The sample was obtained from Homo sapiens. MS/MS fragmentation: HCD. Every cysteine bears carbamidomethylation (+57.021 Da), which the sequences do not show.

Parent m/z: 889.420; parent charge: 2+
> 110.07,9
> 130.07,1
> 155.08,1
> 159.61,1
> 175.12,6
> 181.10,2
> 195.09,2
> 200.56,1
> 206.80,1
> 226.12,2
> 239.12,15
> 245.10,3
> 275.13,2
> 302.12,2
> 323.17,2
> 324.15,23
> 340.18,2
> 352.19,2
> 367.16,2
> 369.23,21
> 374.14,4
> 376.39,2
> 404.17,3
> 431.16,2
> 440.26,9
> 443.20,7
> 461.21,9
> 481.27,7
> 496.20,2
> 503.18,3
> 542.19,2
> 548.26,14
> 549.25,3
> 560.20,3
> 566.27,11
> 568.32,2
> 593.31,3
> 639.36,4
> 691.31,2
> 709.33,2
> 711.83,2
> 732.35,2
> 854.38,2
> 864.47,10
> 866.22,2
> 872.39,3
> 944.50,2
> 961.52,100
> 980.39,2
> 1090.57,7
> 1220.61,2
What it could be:
* WAGPM[+15.9949]EEPPQAQAPPR, probability 99%
Modifications: oxidation on M5 | Calculated mass: 1776.8254 Da | Backbone bonds with an ion: 8 of 15 | From protein: Drebrin (DBN1, Q16643) | Position in protein: 397-412
Fragment annotation: 155.08 [internal GP]; 175.12 [y1]; 226.12 [internal PQ]; 245.10 [internal PM[+15.9949]]; 302.12 [internal GPM[+15.9949]]; 323.17 [internal PPQ]; 369.23 [y3]; 374.14 [internal PM[+15.9949]E]; 431.16 [internal GPM[+15.9949]E]; 440.26 [y4]; 481.27 [y9^2+]; 503.18 [internal PM[+15.9949]EE]; 568.32 [y5]; 593.31 [internal PPQAQA]; 639.36 [y6]; 864.47 [y8]; 944.50 [y9-NH3]; 961.52 [y9]; 1090.57 [y10]